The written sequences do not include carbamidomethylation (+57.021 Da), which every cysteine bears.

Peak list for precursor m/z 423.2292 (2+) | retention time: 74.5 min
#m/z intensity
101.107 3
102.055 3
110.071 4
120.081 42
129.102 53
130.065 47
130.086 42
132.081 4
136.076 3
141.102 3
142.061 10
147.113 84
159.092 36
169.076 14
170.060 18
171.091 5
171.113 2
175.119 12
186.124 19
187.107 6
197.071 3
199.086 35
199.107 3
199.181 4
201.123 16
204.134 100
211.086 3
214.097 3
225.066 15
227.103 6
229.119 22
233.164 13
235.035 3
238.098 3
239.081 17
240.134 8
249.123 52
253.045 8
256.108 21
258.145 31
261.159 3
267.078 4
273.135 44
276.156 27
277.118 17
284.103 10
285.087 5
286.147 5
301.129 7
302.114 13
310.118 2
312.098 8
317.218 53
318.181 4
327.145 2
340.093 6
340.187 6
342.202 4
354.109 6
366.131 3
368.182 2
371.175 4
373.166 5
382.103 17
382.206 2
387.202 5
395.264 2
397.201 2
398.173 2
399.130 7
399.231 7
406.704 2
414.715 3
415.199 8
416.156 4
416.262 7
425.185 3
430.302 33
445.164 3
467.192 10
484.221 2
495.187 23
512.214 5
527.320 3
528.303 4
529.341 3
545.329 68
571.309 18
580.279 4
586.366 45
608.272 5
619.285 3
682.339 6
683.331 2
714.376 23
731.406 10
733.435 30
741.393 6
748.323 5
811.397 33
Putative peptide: NWDLLGK, 99%
Modifications: none
Calculated monoisotopic mass: 844.4443 Da
Mass error: -0.5 ppm
Matched intensity: 44%
Protein: Peptidase M13 N-terminal domain-containing protein (g.31834, A0A1B6GFT8)
Residues: 480-486
Observed mass: 844.444 Da
Annotation: 147.113 = y1; 204.134 = y2; 317.218 = y3; 430.302 = y4; 545.329 = y5; 731.406 = y6; 301.129 = b2; 416.156 = b3; 129.102 = y1-H2O; 130.086 = y1-NH3; 186.124 = y2-H2O; 187.107 = y2-NH3; 527.320 = y5-H2O; 528.303 = y5-NH3; 714.376 = y6-NH3; 284.103 = b2-NH3; 399.130 = b3-NH3; 512.214 = b4-NH3; 273.135 = a2; 414.715 = p-NH3++; 342.202 = internal DLL; 415.199 = internal WDL; 101.107 = imm K; 159.092 = imm W

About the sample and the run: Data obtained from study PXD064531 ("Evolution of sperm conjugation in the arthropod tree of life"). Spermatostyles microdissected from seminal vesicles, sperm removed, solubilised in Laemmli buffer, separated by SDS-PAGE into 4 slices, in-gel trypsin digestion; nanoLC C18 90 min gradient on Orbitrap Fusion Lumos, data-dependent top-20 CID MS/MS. The sample: organism: Cuerna striata; material: spermatostyles (pooled from several males); extract: SDS-PAGE gel slice, in-gel tryptic digest; fraction: gel slice 3. Cleavage enzyme: trypsin. The spectra were recorded on Orbitrap Fusion Lumos.